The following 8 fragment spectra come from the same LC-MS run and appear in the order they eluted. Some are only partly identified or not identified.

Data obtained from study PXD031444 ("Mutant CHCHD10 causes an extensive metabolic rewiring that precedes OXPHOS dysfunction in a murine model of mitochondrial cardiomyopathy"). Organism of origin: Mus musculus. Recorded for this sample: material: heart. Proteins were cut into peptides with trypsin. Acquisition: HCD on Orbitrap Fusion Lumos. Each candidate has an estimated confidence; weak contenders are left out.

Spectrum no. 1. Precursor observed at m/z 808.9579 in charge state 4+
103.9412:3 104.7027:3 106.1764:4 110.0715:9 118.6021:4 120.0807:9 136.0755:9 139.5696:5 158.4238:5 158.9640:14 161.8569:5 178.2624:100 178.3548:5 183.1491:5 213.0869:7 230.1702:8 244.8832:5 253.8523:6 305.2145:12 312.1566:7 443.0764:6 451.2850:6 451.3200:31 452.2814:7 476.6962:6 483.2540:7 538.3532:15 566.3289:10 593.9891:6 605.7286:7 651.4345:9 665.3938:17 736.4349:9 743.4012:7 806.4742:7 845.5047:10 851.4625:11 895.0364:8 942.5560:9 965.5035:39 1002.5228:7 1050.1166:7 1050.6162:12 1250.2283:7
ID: (+304.21)-FNVAN(+0.98)GGPAPDVVSDK(+304.21)IYQISK(+304.21) (fairly confident, 90%)
Precursor mass error: +2.0 ppm
Fragment matches: imm(F) (120.0807); imm(Y) (136.0755); internal PD (213.0869); tag ion (305.2145); internal PDV (312.1566); y1 (451.3200); b1 (452.2814); y2 (538.3532); b2 (566.3289); y3 (651.4345); b3 (665.3938); b4 (736.4349); y9^2+ (845.5047); b5 (851.4625); y10^2+ (895.0364); y5 (942.5560); b7 (965.5035); y13^2+ (1050.6162)

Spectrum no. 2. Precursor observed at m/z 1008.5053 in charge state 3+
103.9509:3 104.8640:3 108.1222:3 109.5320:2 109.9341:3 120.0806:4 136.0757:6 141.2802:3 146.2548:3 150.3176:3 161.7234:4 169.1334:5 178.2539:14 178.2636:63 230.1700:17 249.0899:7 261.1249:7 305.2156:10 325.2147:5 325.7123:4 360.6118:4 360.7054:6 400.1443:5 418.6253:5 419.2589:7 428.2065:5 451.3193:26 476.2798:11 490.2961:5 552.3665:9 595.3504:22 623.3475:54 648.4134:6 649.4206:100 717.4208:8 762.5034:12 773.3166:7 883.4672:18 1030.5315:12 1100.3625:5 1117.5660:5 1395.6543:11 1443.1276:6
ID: (+304.21)-NGFPYFSYDLGSGDTSTM(+15.99)IPTK(+304.21) as its M+1 isotope (confident, 99%)
Fragment matches: imm(F) (120.0806); imm(Y) (136.0757); internal TM(+15.99) (249.0899); internal PY (261.1249); tag ion (305.2156); y3^2+ (325.2147); b1 (419.2589); y1 (451.3193); b2 (476.2798); y2 (552.3665); a3 (595.3504); b3 (623.3475); y3 (649.4206); y4 (762.5034); internal PYFSYD (773.3166); b5 (883.4672); b6 (1030.5315); b7 (1117.5660); b9 (1395.6543)

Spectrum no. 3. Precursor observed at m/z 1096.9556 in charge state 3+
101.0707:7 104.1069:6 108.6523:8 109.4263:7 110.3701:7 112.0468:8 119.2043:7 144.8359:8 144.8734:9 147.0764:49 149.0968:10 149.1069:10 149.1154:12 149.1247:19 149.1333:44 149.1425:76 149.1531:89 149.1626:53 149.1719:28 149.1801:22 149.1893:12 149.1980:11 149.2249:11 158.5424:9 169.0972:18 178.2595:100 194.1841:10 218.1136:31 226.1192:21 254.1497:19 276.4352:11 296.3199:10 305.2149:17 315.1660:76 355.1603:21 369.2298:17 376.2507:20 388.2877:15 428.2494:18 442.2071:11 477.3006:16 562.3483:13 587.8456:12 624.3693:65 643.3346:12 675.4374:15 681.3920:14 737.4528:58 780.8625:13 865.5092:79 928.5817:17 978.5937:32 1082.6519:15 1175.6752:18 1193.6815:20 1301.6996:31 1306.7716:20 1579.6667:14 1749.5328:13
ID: (+304.21)-ATFLQISQIPQENSAIK(+304.21)EPGVLPAQ as its M+1 isotope (leaning, 80%); alternatively (+304.21)-ATFLQISQIPQEN(+0.98)SAIK(+304.21)EPGVLPAQ (doubtful, 15%)
The extra dalton could be deamidation or an isotope peak.
Fragment matches for the leading candidate: imm(Q) (101.0707); y1 (147.0764); y2 (218.1136); internal PGV (254.1497); tag ion (305.2149); y3 (315.1660); internal PQE (355.1603); b1 (376.2507); y4 (428.2494); b2 (477.3006); b3 (624.3693); internal IK(+304.21)E (675.4374); y7 (681.3920); b4 (737.4528); b5 (865.5092); b6 (978.5937); b8-H2O (1175.6752); b8 (1193.6815); b9 (1306.7716)

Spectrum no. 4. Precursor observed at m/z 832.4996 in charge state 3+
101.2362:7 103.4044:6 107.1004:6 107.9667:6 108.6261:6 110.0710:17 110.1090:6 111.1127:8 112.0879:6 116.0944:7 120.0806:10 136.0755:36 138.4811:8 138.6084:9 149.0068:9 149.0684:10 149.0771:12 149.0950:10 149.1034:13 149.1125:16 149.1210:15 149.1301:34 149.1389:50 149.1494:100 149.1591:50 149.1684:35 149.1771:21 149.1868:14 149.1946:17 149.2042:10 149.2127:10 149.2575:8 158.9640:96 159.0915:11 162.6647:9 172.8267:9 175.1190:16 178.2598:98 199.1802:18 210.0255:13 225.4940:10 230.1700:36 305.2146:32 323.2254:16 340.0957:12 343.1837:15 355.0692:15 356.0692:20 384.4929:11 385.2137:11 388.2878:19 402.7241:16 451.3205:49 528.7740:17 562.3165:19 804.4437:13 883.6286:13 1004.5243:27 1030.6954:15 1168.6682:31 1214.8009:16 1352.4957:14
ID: (+304.21)-QELEAEYLAIFK(+304.21)K(+304.21) as its M+1 isotope (fairly confident, 95%)
Fragment matches: imm(F) (120.0806); imm(Y) (136.0755); tag ion (305.2146); y1 (451.3205); b2 (562.3165); b4 (804.4437); y2 (883.6286); b6 (1004.5243); y3 (1030.6954)

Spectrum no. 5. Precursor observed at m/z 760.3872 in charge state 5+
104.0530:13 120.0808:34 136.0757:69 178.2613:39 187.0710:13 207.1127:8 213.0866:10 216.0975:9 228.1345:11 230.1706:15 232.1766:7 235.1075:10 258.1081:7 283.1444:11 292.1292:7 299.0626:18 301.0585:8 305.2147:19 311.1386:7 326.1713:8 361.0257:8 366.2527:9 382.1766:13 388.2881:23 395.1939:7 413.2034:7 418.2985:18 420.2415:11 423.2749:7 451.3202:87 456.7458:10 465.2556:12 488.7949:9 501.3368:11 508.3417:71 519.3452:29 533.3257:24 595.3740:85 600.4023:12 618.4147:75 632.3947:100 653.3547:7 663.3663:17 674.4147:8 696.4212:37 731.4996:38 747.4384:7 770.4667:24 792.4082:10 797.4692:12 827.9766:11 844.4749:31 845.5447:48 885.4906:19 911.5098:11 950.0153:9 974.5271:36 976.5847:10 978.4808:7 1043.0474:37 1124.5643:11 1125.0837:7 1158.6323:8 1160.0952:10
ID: (+304.21)-LTVLNMMK(+304.21)DDEGEYAFYAGENTTSGK(+304.21) as its M+1 isotope (tentative, 55%); alternatively (+304.21)-LTVLNMMK(+304.21)DDEGEYAFYAGEN(+0.98)TTSGK(+304.21) (doubtful, 35%)
The extra dalton could be deamidation or an isotope peak.
Fragment matches for the leading candidate: imm(M) (104.0530); imm(F) (120.0808); imm(Y) (136.0757); internal EG (187.0710); internal YA-CO (207.1127); internal NT (216.0975); internal LN (228.1345); internal YA (235.1075); internal AGE (258.1081); internal FY-CO (283.1444); internal YAG (292.1292); tag ion (305.2147); internal FY (311.1386); internal YAF (382.1766); b1 (418.2985); y1 (451.3202); b2-H2O (501.3368); y2 (508.3417); b2 (519.3452); y3 (595.3740); b3-H2O (600.4023); b3 (618.4147); internal K(+304.21)DD (663.3663); y4 (696.4212); b4 (731.4996); b8^2+ (770.4667); internal K(+304.21)DDE (792.4082); y5 (797.4692); b9^2+ (827.9766); b5 (845.5447); b10^2+ (885.4906); y6 (911.5098); b11^2+ (950.0153); b6 (976.5847); b13^2+ (1043.0474); b15^2+ (1160.0952)

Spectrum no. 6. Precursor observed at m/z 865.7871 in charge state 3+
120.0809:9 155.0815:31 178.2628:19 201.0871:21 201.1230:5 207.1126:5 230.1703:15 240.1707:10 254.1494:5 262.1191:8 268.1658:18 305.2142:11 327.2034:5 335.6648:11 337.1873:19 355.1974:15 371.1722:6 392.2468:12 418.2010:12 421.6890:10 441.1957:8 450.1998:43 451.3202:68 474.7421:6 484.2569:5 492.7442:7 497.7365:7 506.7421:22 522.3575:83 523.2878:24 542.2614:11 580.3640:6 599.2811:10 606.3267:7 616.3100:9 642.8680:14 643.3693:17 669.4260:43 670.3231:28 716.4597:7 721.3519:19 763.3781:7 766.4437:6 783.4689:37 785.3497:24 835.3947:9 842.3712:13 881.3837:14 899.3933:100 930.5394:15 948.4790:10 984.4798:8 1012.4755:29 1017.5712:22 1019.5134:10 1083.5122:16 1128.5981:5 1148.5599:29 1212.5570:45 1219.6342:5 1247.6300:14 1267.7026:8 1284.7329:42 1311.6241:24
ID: (+304.21)-SMM(+15.99)N(+0.98)GGLAEVPGLSFNFAK(+304.21) (fairly confident, 95%)
Precursor mass error: +1.0 ppm
Fragment matches: imm(F) (120.0809); internal PG (155.0815); internal AE (201.0871); internal LS (201.1230); internal VPG (254.1494); internal FN (262.1191); internal PGL (268.1658); tag ion (305.2142); internal PGLS (355.1974); b1 (392.2468); y1 (451.3202); y2 (522.3575); b2 (523.2878); b3-CH4SO (606.3267); internal PGLSFN (616.3100); y9^2+ (642.8680); y9^2+ M+1 (643.3693); y3 (669.4260); b3 (670.3231); b4-CH4SO (721.3519); y4-NH3 (766.4437); y4 (783.4689); b4 (785.3497); b6-CH4SO (835.3947); b5 (842.3712); b6-H2O (881.3837); b6 (899.3933); y5 (930.5394); b7-CH4SO (948.4790); a7 (984.4798); b7 (1012.4755); y6 (1017.5712); b8-CH4SO (1019.5134); b8 (1083.5122); b9-CH4SO (1148.5599); b9 (1212.5570); b10-CH4SO (1247.6300); y9-NH3 (1267.7026); y9 (1284.7329); b10 (1311.6241)

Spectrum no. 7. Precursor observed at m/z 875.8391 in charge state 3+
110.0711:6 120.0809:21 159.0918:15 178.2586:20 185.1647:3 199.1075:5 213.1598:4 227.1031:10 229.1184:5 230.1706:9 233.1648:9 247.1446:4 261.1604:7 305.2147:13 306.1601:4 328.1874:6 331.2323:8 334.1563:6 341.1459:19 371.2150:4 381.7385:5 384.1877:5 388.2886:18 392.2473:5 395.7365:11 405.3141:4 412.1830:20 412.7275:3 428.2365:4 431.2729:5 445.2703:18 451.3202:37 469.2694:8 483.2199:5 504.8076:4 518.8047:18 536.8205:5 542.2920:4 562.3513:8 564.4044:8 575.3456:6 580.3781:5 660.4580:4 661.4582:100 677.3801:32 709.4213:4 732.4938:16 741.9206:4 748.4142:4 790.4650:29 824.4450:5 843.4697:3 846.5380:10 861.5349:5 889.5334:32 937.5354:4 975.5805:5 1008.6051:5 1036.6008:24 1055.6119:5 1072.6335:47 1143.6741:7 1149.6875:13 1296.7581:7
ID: K(+304.21)EDLVFIFWAPENAPLK(+304.21) (fairly confident, 95%)
Precursor mass error: +3.5 ppm
Fragment matches: imm(F) (120.0809); imm(W) (159.0918); internal LV-CO (185.1647); internal PE-CO (199.1075); internal LV (213.1598); internal PE (227.1031); internal DL (229.1184); internal FI-CO (233.1648); internal VF (247.1446); internal FI (261.1604); tag ion (305.2147); internal FW-CO (306.1601); internal DLV (328.1874); y3^2+ (331.2323); internal FW (334.1563); internal PEN (341.1459); b4^2+ (395.7365); a1 (405.3141); internal APEN (412.1830); b5^2+ (445.2703); y1 (451.3202); b6^2+ (518.8047); y7^2+ (536.8205); b2 (562.3513); y2 (564.4044); b7^2+ (575.3456); y3 (661.4582); b3 (677.3801); y4 (732.4938); b9^2+ (741.9206); b4 (790.4650); y5 (846.5380); a5 (861.5349); b5 (889.5334); y6 (975.5805); a6 (1008.6051); b6 (1036.6008); y7-NH3 (1055.6119); y7 (1072.6335); y8 (1143.6741); b7 (1149.6875); b8 (1296.7581)

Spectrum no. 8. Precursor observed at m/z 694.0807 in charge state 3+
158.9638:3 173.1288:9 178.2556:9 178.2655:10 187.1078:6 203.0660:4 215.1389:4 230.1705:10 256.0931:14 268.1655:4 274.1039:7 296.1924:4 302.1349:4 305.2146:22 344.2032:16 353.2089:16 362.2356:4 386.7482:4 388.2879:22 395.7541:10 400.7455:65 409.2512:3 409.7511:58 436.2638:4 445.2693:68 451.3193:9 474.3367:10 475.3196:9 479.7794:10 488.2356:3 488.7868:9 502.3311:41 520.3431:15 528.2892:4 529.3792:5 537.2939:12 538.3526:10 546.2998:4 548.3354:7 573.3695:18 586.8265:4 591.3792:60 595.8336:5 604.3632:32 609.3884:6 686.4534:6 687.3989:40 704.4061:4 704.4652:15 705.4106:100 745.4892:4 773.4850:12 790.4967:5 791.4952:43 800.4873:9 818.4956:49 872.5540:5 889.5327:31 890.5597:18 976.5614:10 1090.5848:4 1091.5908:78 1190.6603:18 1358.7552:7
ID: no reliable match